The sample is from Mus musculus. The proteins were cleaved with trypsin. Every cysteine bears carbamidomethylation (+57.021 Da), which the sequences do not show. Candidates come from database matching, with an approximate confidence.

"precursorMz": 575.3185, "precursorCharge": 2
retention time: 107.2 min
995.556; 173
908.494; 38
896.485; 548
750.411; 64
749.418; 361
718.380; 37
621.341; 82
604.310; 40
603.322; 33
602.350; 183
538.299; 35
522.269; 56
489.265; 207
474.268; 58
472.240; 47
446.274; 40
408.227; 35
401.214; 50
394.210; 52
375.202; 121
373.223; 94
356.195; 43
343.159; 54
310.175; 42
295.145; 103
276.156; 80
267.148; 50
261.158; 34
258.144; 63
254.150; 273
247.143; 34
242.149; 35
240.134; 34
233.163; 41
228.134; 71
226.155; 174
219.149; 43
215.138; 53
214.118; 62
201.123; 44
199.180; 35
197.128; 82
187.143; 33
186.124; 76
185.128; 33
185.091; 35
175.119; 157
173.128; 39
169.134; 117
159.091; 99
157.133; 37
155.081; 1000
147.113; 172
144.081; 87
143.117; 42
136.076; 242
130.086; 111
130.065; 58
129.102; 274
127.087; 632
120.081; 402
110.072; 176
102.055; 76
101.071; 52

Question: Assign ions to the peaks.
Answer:
147.113	y_1+
276.156	y_2+
489.265	y_4+
602.350	y_5+
749.418	y_6+
896.485	y_7+
995.556	y_8+
155.081	b_2+
254.150	b_3+
401.214	b_4+
129.102	y_1-H2O+
130.086	y_1-NH3+
258.144	y_2-H2O+
472.240	y_4-NH3+
538.299	y_9-NH3++
127.087	a_2+
226.155	a_3+
373.223	a_4+
169.134	internal-PV-CO
186.124	internal-NV-CO
197.128	internal-PV
214.118	internal-NV
219.149	internal-VF-CO
228.134	internal-IN
233.163	internal-FI-CO
247.143	internal-VF
261.158	internal-FI
267.148	internal-FF-CO
295.145	internal-FF
343.159	internal-NVE
375.202	internal-FIN
394.210	internal-VFF
408.227	internal-FFI
474.268	internal-FINV
522.269	internal-FFIN
102.055	imm. E
120.081	imm. F

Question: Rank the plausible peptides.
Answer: GPVFFINVEK
Posterior probability: 99%
Competing matches: none found